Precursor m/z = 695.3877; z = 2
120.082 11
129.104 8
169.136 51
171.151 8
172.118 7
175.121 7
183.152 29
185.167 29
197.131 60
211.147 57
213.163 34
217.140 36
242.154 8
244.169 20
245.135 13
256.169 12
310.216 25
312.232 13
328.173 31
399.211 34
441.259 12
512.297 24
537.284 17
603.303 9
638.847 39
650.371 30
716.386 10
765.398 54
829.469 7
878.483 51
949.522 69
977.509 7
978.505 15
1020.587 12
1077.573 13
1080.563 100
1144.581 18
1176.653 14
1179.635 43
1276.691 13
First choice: IPVMAIDITNFR (prob. 99%)
Formula: C63H104N16O17S
Calculated mass: 1388.7486 Da
Error: +8.8 ppm
Share of listed intensity explained: 72%
Cleavages seen: 9 of 11
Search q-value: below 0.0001
Neutral mass: 1388.761 Da
What each peak is: y9 at 1080.563, y8 at 949.522, internal PV at 197.131, b2 at 211.147, y6 at 765.398, y7 at 878.483, internal PV-CO at 169.136, y10 at 1179.635, y11++ at 638.847, internal PVMA at 399.211, internal PVM at 328.173, y5 at 650.371, a2 at 183.152, b3 at 310.216, b5 at 512.297, y4 at 537.284, y11 at 1276.691, b4 at 441.259, F immonium at 120.082, y1 at 175.121
Probably co-isolated: MIADELLAEMPR/2 at m/z 694.86, with b2 at 245.135, y5 at 603.303, y6 at 716.386, y7 at 829.469, y10 at 1144.581

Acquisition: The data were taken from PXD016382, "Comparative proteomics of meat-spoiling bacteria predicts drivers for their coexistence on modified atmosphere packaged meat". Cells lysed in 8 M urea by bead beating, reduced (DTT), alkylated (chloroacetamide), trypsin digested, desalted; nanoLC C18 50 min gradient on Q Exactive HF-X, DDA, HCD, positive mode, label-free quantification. The sample: material: bacterial cells; medium: meat simulation medium; time: exponential growth phase. Digestion protease: trypsin. The fragmentation method was HCD, and the measurements were made on Q Exactive HF-X.